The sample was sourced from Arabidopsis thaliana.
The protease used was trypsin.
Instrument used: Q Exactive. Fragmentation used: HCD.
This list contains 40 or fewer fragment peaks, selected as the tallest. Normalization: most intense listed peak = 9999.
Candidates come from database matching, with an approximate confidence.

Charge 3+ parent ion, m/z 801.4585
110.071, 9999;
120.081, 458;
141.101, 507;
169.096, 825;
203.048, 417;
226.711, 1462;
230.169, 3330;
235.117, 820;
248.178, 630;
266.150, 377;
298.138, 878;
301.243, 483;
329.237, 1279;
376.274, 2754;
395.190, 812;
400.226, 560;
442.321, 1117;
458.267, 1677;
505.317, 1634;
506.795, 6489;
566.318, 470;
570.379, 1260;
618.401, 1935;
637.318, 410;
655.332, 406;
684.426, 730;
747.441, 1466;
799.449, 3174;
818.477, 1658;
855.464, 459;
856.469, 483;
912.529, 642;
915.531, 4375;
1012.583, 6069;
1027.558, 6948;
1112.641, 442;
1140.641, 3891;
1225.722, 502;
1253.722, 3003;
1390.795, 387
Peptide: [TMT6plex]-VLQNDIDLLHPPAELEK[TMT6plex] (prob. 0.99)
Molecular formula: C103[13C]8H182N24[15N]2O32
Calculated mass: 2401.3623 Da
Explained intensity: 94%
Backbone bonds with an ion: 16 of 16
Protein: 40S ribosomal protein S27 (AXX17_At5g46440, A0A178UDN6)
Position in protein: 2-18
Taxon: Arabidopsis thaliana
Stretches of unproven order: none
Matched peaks: imm(H) at 110.071; internal PA-CO at 141.101; internal PA at 169.096; tag ion at 230.169; internal HP at 235.117; internal PPA at 266.150; internal PAE at 298.138; a1 at 301.243; b1 at 329.237; y1 at 376.274; internal PPAE at 395.190; b2 at 442.321; y6 2+ at 458.267; y2 at 505.317; y7 2+ at 506.795; y8-H2O 2+ at 566.318; b3 at 570.379; y3 at 618.401; internal PPAELE at 637.318; b4 at 684.426; y4 at 747.441; b5 at 799.449; y5 at 818.477; b6 at 912.529; y6 at 915.531; y7 at 1012.583; b7 at 1027.558; a8 at 1112.641; b8 at 1140.641; a9 at 1225.722; b9 at 1253.722; b10 at 1390.795